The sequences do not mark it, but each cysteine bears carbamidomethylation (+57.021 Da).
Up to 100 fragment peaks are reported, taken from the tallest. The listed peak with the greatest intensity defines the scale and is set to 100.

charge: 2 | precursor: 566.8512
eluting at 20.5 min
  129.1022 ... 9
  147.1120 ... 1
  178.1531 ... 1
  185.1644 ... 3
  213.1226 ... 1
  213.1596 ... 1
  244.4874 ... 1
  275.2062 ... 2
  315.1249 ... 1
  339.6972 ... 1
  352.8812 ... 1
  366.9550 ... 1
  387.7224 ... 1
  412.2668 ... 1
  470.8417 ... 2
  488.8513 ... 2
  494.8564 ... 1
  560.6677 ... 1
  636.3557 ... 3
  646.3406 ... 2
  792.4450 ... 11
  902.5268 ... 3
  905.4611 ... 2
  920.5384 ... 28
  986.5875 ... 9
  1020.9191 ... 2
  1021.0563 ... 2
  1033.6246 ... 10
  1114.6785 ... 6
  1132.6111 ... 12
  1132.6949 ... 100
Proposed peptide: VLKGVHSHKK
ID confidence: 0.99
Theoretical neutral mass: 1131.6877 Da
Intensity explained: 82%
Cleavages seen: 7 of 9
From protein: Large ribosomal subunit protein uL23 (RPL23A, P62750)
Position in protein: 28-37
Species: Homo sapiens
Residues the ladder does not order: G4-V5, H6-S7
Explained peaks:
129.1022: y1-H2O+
147.1120: y1+
185.1644: a2+
213.1596: b2+
275.2062: y2+
387.7224: y7-H2O++
412.2668: y3+
636.3557: y5+
792.4450: y7+
902.5268: y8-H2O+
920.5384: y8+
986.5875: b9+
1033.6246: y9+
1132.6949: parent+

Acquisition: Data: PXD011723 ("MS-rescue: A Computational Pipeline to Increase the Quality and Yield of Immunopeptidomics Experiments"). Organism(s): Homo sapiens. Immunopeptidomics of the Jurkat T-cell leukemia line, in which HLA class I peptides were isolated after cell lysis with different detergents at concentrations above or below their critical micelle concentration. The data serve to test a computational pipeline that refines peptide-spectrum assignment using the HLA allele binding specificities of the cell line. No protease digestion was performed before the peptides were measured. MS/MS acquired on Orbitrap Fusion Lumos.